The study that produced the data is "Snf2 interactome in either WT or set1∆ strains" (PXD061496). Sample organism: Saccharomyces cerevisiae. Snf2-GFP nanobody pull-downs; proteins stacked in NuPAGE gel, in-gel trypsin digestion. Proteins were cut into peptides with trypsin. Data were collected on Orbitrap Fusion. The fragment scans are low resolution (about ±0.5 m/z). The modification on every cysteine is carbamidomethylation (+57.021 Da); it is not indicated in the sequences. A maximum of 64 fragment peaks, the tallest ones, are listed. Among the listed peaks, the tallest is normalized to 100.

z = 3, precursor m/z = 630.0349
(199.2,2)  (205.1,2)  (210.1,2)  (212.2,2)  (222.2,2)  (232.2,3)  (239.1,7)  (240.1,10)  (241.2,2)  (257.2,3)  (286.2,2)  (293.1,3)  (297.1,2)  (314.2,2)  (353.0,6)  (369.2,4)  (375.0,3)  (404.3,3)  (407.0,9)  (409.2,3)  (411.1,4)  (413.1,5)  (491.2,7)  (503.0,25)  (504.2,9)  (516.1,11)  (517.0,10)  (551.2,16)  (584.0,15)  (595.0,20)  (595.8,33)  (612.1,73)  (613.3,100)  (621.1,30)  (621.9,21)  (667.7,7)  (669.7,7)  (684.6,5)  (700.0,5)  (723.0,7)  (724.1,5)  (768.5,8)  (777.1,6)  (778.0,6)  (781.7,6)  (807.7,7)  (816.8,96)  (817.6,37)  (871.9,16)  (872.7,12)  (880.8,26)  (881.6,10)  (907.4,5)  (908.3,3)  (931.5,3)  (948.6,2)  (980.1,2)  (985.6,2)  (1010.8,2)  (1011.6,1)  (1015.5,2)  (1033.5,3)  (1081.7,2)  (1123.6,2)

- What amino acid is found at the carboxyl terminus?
  Lysine, K.

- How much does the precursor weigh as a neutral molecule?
  With 1.00728 as the proton mass, (m/z − 1.00728) × 3 = 1887.083 Da.

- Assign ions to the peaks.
  551.2 y4 | 907.4 y7 | 816.8 y15++ | 880.8 y16++ | 257.2 b2 | 491.2 b10++ | 612.1 b12++ | 669.7 b13++ | 239.1 b2-H2O | 240.1 b2-NH3 | 908.3 y7 isotope

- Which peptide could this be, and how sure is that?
  - KQPSILVGGTLKDYQIK - 95%

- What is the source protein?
  Transcription regulatory protein SNF2 (SNF2, P22082), residues 757 to 773.

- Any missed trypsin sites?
  The count is 2, after K1 and K12.

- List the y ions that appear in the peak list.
  y4, y7, y15 and y16.